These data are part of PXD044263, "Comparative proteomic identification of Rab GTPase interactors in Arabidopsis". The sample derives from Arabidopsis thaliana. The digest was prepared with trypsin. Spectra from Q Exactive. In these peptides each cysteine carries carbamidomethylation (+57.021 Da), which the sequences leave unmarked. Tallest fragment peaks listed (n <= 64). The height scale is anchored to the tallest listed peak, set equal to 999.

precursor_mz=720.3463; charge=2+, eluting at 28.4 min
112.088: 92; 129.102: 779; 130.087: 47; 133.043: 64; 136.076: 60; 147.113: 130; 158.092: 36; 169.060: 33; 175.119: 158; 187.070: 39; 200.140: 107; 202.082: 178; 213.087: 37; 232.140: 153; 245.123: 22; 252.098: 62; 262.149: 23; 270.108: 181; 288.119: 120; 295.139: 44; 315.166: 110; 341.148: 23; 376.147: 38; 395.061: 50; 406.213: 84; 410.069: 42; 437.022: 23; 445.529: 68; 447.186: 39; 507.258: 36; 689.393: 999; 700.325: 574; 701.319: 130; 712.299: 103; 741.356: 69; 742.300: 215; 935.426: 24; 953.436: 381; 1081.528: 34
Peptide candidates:
#1 EGTAKPDYATCVK, probability 99%
PTMs: only the fixed ones
Calculated mass: 1438.6762 Da
Cleavages seen: 8 of 12
Neutral mass: 1438.678 Da
Specificity: one end was not made by the enzyme
Peak identities:
* 147.113 = y1
* 406.213 = y3
* 507.258 = y4
* 741.356 = y6
* 953.436 = y8
* 1081.528 = y9
* 187.070 = b2
* 288.119 = b3
* 129.102 = y1-H2O
* 130.087 = y1-NH3
* 935.426 = y8-H2O
* 169.060 = b2-H2O
* 270.108 = b3-H2O
* 341.148 = b4-H2O
* 376.147 = int. PDY
* 447.186 = int. PDYA
* 133.043 = imm C(cam)
* 136.076 = imm Y